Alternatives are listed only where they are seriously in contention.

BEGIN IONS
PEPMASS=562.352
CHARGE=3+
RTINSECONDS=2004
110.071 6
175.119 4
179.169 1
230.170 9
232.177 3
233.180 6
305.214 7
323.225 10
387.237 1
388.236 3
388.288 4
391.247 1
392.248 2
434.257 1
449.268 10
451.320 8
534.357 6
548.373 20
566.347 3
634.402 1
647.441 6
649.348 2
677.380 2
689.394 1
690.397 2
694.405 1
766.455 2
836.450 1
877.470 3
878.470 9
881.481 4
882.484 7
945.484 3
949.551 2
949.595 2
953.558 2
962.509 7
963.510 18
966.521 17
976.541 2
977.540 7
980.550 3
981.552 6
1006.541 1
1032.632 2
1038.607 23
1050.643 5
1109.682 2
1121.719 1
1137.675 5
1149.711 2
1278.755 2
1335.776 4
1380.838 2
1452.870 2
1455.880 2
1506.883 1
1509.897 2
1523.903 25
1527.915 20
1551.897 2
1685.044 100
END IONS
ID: [TMTpro]-GK[TMTpro]EDVPK[TMTpro] [0.90]
Modified residues: a TMTpro tag on the N-terminus, a TMTpro tag on K2 and a TMTpro tag on K7
Molecular formula: C57[13C]21H132N12[15N]6O21
Theoretical neutral mass: 1684.0341 Da
Intensity explained: 41%
Observed mass: 1684.034 Da
Residues whose order the peaks leave open: G1-D4
Labelled peaks:
- whole tag, 305.214
- y1, 451.320
- y2, 548.373
- y3, 647.441
- b4, 1038.607
- a5, 1109.682
- b5, 1137.675
- precursor, 1685.044

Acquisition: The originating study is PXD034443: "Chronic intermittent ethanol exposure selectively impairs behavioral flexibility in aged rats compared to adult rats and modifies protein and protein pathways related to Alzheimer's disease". The sample derives from Rattus norvegicus. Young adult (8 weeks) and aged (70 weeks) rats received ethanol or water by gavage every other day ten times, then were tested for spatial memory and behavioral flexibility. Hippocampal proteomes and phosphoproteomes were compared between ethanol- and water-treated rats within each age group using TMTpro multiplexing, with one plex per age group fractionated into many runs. Sample details: material: hippocampus; time: aged (70 weeks old at start); tmt mix: ethanol gavage and water gavage rats; fraction: 17. Proteins were proteolysed with trypsin. The mass spectrometer used for acquisition was Q Exactive HF.